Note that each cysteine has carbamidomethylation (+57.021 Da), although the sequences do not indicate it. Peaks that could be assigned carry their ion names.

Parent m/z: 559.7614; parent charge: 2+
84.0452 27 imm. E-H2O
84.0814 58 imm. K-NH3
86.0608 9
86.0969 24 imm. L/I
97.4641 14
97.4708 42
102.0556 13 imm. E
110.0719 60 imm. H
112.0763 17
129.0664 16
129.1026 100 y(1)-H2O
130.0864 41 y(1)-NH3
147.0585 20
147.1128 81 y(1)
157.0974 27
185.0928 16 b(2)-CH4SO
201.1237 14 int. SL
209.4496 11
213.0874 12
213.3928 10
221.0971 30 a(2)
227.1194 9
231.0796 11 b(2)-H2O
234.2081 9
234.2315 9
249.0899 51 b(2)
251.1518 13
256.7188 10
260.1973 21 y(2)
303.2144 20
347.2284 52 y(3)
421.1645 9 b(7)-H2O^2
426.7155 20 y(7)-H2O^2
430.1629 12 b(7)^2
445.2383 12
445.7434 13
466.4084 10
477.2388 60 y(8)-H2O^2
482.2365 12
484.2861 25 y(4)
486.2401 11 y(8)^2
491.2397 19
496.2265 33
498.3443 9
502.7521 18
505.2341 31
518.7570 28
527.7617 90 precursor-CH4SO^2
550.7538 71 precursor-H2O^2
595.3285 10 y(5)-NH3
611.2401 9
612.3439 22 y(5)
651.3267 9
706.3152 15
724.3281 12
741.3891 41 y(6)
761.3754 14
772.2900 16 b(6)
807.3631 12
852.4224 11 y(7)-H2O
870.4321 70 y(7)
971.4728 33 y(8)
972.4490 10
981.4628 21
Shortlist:
1) M(+15.99)TEEQHSLK | near certain
Mods: oxidation on M1; Elemental formula: C45H75N13O18S; Explained intensity: 67%; Backbone bonds with an ion: 8 of 8; Observed mass: 1117.508 Da

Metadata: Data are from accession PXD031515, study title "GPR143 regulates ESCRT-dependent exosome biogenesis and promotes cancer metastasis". Sample organism: Homo sapiens. What were the spectra measured on? Q Exactive.